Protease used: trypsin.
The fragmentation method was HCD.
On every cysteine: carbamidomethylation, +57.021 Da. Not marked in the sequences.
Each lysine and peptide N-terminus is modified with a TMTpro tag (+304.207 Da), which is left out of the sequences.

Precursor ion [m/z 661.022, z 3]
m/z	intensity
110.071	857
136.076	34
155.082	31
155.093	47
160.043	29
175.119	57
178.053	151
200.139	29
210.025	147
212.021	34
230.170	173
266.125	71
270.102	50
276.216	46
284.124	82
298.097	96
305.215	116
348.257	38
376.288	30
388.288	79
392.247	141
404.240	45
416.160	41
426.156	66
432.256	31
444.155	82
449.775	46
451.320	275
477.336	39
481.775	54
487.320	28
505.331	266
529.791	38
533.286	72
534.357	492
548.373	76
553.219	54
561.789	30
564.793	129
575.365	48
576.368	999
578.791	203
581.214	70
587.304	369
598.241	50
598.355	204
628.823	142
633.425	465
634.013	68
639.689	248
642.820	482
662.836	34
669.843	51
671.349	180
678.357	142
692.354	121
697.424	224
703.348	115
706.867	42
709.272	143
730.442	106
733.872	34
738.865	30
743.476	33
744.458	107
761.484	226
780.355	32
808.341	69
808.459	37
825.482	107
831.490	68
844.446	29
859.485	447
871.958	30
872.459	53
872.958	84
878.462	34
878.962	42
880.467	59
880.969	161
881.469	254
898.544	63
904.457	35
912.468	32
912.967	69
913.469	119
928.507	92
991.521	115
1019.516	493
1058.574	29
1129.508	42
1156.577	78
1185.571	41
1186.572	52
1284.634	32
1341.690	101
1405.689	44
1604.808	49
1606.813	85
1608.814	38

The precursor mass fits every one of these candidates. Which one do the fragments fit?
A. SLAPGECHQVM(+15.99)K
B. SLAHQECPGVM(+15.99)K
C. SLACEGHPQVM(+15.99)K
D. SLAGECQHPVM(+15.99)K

Option A.

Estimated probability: 0.99
Identified fragments:
451.320 y1
598.355 y2
697.424 y3
825.482 y4
481.775 y5 2+
561.789 y6 2+
1405.689 y9
703.348 y9 2+
738.865 y10 2+
392.247 b1
505.331 b2
576.368 b3
730.442 b5
859.485 b6
1019.516 b7
1156.577 b8
578.791 b8 2+
1284.634 b9
642.820 b9 2+
692.354 b10 2+
534.357 y2-CH4SO
633.425 y3-CH4SO
761.484 y4-CH4SO
808.459 y4-NH3
898.544 y5-CH4SO
449.775 y5-CH4SO 2+
1058.574 y6-CH4SO
529.791 y6-CH4SO 2+
1341.690 y9-CH4SO
671.349 y9-CH4SO 2+
706.867 y10-CH4SO 2+
487.320 b2-H2O
477.336 a2
548.373 a3
831.490 a6
991.521 a7
639.689 precursor-CH4SO 3+
155.082 int PG
266.125 int HQ
270.102 int CH-CO
284.124 int PGE
298.097 int CH
426.156 int CHQ
444.155 int PGEC
581.214 int PGECH
709.272 int PGECHQ
110.071 imm. H
305.215 cleaved tag